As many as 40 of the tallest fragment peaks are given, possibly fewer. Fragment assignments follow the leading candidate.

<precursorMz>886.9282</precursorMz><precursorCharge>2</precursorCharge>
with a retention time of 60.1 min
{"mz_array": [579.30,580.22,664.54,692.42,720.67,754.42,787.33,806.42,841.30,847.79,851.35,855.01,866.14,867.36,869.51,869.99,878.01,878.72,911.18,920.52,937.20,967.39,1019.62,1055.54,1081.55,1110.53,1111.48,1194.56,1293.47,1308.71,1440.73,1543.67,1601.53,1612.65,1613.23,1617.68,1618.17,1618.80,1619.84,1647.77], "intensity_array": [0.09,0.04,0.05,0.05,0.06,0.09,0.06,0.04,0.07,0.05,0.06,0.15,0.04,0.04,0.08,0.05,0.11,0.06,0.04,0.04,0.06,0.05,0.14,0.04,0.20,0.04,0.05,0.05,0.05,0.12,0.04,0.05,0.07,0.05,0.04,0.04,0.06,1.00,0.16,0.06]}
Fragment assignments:
- y6, 754.42
- y8, 967.39
- y9, 1081.55
- y10, 1194.56
- y11, 1308.71
- b2, 579.30
- b3, 692.42
- b4, 806.42
- b5, 920.52
- b6, 1019.62
- b9, 1440.73
- a3, 664.54
- precursor-H2O 2+, 878.01
- b2 iso1, 580.22
Call: [TMTpro]-C[Carbamidomethyl]NINNVC[Carbamidomethyl]NFASR (0.99)
Mods: a TMTpro tag on the N-terminus, carbamidomethylation on C1 and carbamidomethylation on C7
Chemical formula: C66[13C]7H118N22[15N]2O23S2
Precursor mass error: -0.0 ppm
Share of listed intensity explained: 30%
Order taken from the database: C7-F9, A10-R12

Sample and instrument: Organism(s): Mus musculus. The sample: material: retina; mixed conditions: nine mouse strains at 4, 12 and 18 months, both sexes, plus pooled carrier channel. Proteins were proteolysed with trypsin. Note that the data were acquired on Orbitrap Eclipse with CID fragmentation. Expect fragment mass errors of up to 0.5 m/z.